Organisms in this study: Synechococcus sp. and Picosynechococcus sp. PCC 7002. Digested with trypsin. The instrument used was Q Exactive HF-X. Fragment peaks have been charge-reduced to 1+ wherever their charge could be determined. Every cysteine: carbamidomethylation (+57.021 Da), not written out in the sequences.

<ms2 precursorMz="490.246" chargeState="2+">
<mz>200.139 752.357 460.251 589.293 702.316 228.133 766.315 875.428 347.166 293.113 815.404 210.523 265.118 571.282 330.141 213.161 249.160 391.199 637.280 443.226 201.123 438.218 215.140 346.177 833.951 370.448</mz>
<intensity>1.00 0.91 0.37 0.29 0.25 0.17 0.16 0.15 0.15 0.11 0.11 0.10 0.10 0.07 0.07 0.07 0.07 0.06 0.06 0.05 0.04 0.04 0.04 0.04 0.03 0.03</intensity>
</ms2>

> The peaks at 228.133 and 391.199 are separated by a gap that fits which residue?
The gap amounts to 163.066; the matching residue is tyrosine (Y) at residue mass 163.063.

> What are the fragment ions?
347.17,y3 +GDR
460.25,y4 +I
589.29,y5 +E
752.36,y6 +Y
228.13,b2 +NL
391.20,b3 +Y
330.14,y3-17
443.23,y4-17
571.28,y5-18
200.14,a2
265.12,int(YE-28)
293.11,int(YE)

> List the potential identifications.
NLYEIGDR
Estimated probability: 0.95
Could also be: n/a

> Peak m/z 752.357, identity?
m/z 752.357 is identified as y6, representing the last 6 residues (YEIGDR), charge 1+.

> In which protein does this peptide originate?
Catalase-peroxidase (katG, B1XK45, Picosynechococcus sp.), residues 660 to 667.

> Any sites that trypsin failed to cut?
Count: 0.